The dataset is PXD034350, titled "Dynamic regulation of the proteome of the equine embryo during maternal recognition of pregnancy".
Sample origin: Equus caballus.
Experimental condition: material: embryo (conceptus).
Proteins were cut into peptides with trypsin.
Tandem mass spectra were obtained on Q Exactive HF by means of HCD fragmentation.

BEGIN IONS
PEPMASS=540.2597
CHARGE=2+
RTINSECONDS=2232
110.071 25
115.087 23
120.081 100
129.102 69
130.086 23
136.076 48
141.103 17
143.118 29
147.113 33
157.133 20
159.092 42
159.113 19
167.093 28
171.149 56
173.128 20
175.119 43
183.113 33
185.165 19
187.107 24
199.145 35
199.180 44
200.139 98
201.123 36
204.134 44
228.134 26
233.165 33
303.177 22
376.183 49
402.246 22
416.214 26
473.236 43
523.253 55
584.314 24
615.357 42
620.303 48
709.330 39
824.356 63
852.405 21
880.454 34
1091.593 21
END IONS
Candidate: AAIDWFD(+57.02)GK [90%]
Mods: carbamidomethylation on D7
Monoisotopic mass: 1078.5084 Da
Bond coverage: 6 of 8
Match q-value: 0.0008
Neutral mass: 1078.505 Da
Stretches of unproven order: A1-I3
Fragment annotation: 115.087 a2; 120.081 immonium F; 129.102 y1-H2O; 130.086 y1-NH3; 147.113 y1; 159.092 immonium W; 187.107 y2-NH3; 204.134 y2; 376.183 y3; 523.253 y4; 709.330 y5; 824.356 y6